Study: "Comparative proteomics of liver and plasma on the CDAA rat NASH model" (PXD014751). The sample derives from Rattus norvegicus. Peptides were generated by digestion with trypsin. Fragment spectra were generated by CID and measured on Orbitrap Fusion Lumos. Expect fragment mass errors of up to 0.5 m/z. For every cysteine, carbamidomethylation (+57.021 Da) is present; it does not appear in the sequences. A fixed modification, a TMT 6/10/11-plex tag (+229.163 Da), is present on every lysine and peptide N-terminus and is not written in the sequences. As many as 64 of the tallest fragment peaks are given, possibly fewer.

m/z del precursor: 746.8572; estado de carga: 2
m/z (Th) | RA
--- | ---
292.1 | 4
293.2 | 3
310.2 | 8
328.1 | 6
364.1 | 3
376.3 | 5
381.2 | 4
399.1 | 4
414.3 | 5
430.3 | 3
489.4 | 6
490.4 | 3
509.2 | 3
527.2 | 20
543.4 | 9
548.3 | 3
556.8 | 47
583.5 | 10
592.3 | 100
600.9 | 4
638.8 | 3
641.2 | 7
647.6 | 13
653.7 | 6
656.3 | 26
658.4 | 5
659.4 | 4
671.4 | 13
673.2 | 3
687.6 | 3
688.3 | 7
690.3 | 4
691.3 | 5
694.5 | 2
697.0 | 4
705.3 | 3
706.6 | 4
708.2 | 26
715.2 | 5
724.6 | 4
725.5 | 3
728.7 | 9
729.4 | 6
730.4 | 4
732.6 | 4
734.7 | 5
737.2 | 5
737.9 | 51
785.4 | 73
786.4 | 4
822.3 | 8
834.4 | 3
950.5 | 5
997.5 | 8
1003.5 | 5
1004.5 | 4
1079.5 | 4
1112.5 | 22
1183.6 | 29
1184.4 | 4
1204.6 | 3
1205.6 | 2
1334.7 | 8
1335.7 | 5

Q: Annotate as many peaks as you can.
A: 292.1 is y2-H2O; 310.2 is y2; 364.1 is y3-NH3; 381.2 is y3; 414.3 is b2; 543.4 is b3; 671.4 is b4; 690.3 is y6-H2O; 691.3 is y6-NH3; 708.2 is y6; 737.9 is precursor-H2O++; 785.4 is b5; 786.4 is b5 isotope; 822.3 is y7; 950.5 is y8; 997.5 is b7; 1079.5 is y9; 1112.5 is b8; 1183.6 is b9; 1184.4 is b9 isotope

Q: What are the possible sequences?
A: ALEQNPDDAQY (high)

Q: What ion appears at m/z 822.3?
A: Peak at m/z 822.3, assigned y7: the last 7 residues (NPDDAQY), charge 1+.

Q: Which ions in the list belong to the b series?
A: b2, b3, b4, b5, b7, b8 and b9.